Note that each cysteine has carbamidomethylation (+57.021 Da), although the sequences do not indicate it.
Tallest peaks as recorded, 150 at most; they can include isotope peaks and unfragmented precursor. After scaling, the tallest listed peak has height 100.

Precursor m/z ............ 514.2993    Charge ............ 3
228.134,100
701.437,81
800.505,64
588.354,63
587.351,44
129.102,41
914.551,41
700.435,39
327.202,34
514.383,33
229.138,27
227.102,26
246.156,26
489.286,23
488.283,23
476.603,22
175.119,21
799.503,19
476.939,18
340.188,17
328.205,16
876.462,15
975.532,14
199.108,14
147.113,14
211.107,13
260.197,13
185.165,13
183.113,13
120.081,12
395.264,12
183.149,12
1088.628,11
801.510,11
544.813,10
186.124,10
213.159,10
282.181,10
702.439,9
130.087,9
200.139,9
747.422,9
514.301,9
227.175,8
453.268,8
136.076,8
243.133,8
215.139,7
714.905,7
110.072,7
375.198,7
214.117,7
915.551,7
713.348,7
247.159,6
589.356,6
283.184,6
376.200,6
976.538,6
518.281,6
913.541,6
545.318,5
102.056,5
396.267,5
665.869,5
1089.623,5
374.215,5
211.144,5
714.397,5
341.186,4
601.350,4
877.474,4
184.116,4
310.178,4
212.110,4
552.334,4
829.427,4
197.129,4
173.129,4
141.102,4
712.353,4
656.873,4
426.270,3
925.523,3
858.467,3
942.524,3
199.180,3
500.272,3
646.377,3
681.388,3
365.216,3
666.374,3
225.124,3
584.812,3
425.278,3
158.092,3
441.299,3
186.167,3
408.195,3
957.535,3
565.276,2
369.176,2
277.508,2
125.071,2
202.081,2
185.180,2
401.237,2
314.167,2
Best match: LPEILVETKEEIK
Probability correct: 99%
Chemical formula: C70H121N15O23
Theoretical neutral mass: 1539.8760 Da
Intensity explained: 23%
Backbone bonds with an ion: 11 of 12
Protein: Probable D-lactate dehydrogenase, mitochondrial (Ldhd, Q7TNG8)
Position in protein: 375-387
Organism: Mus musculus
Observed mass: 1539.876 Da
Residues the ladder does not order: none
Fragment ions:
147.113  y1
260.197  y2
518.281  y4
646.377  y5
747.422  y6
374.215  y6++
876.462  y7
975.532  y8
1088.628  y9
544.813  y9++
601.350  y10++
401.237  y10+++
665.869  y11++
714.397  y12++
476.603  y12+++
211.144  b2
340.188  b3
453.268  b4
129.102  y1-H2O
130.087  y1-NH3
500.272  y4-H2O
365.216  y6-H2O++
858.467  y7-H2O
957.535  y8-H2O
656.873  y11-H2O++
183.149  a2
425.278  a4
514.301  precursor+++
102.056  imm E
476.939  y12+++ iso1
545.318  y9++ iso1
666.374  y11++ iso1
976.538  y8 iso1
1089.623  y9 iso1
Likely co-fragmented peptide: INVLVLEAR, 2+, precursor 513.82. Ions: y1 175.119, b2 228.134, y2 246.156, b3 327.202, y3 375.198, y4 488.283, y5 587.351, y6 700.435, y7 799.503, y8 913.541

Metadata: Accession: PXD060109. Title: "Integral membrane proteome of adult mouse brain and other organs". Origin (species): Mus musculus. Conditions of this sample: genotype: wild type; material: kidney; extract: integral membrane fraction (carbonate-extracted); time: adult. Peptides were produced with trypsin as the protease.